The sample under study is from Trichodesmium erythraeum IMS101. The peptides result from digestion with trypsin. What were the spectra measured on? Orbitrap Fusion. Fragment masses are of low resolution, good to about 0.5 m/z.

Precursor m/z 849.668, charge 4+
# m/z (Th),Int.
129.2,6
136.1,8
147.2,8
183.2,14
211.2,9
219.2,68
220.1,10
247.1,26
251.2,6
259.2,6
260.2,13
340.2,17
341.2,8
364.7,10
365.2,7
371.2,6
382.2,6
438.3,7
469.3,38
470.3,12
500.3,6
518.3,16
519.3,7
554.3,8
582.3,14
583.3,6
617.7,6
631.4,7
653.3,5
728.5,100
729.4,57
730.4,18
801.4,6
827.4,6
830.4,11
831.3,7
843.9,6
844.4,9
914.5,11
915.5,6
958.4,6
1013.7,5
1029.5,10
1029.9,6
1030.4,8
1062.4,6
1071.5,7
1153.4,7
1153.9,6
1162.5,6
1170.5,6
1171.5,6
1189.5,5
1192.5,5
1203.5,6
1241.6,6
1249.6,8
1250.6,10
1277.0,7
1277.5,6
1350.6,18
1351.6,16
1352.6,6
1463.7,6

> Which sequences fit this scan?
FVLSAGHGC(cam)M(ox)LQYALMHLTGYDSVPIEEIK - 95%

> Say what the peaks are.
129.2  y1-H2O+
136.1  imm(Y)
147.2  y1+
219.2  a2+
247.1  b2+
260.2  y2+
364.7  y6++
371.2  y3-H2O+
518.3  y4+ or b5+
631.4  y5+
728.5  y6+
729.4  y6+ iso1
827.4  y7+
914.5  y8+
915.5  y8+ iso1
1029.5  y9+
1171.5  b11-H2O+
1189.5  b11+
1192.5  y10+
1241.6  b22++
1249.6  y11+
1350.6  y12+
1351.6  y12+ iso1
1463.7  y13+

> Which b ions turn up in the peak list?
b2, b11 and b22.

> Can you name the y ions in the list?
y1, y2, y5, y6, y7, y8, y9, y10, y11, y12 and y13.